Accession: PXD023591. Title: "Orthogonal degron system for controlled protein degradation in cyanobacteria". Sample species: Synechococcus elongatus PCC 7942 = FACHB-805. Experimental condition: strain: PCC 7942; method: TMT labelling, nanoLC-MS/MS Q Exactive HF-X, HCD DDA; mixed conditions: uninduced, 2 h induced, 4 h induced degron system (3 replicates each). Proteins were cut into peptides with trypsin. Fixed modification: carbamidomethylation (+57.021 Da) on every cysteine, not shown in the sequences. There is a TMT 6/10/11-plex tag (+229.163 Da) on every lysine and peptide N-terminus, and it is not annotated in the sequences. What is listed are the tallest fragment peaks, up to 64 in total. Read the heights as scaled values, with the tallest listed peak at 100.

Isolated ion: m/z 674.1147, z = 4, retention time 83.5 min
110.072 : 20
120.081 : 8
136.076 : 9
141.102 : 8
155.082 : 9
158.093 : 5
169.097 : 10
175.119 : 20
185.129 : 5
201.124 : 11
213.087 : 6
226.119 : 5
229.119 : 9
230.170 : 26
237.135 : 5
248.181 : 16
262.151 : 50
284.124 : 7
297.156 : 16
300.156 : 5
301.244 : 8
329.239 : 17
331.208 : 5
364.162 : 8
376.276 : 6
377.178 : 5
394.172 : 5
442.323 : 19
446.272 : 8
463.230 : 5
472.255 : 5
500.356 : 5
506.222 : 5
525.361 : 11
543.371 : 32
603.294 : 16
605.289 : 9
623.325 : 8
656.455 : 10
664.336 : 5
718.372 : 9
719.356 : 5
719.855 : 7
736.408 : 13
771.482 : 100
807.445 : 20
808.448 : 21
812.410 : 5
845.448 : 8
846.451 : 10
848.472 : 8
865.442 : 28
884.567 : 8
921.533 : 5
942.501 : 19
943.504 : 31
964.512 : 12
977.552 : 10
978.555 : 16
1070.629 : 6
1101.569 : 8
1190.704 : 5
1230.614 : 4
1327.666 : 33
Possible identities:
  VLTLDLADPAQPEHVFIVEDSR [0.99]
Modifications: only the fixed ones
Calculated mass: 2692.4275 Da
Error: +0.8 ppm
Matched intensity: 69%
What each peak is: imm(H) 110.072, imm(F) 120.081, PA-CO internal 141.102, y1-NH3 158.093, PA internal 169.097, y1 175.119, LA internal 185.129, LD-CO internal 201.124, DP internal 213.087, QP internal 226.119, LD internal 229.119, whole tag 230.170, HV internal 237.135, y2 262.151, ADP internal 284.124, PAQ internal 297.156, DLA internal 300.156, a1 301.244, b1 329.239, PEH internal 364.162, y3 377.178, b2 442.323, PEHV internal 463.230, y4 506.222, b3-H2O 525.361, b3 543.371, y5 605.289, b4 656.455, y11++ 664.336, y6 718.372, y12-H2O++ 719.356, y12-NH3++ 719.855, b5 771.482, y14++ 812.410, y7 865.442, b6 884.567, y8 964.512, b8 1070.629, y9 1101.569, y10 1230.614, y11 1327.666
Probable co-eluting peptide: ETYLALGVPGASVAEGVR (3+), giving y3 331.208, b3 623.325, b4 736.408, b5 807.445, y9 845.448, y10 942.501, b7 977.552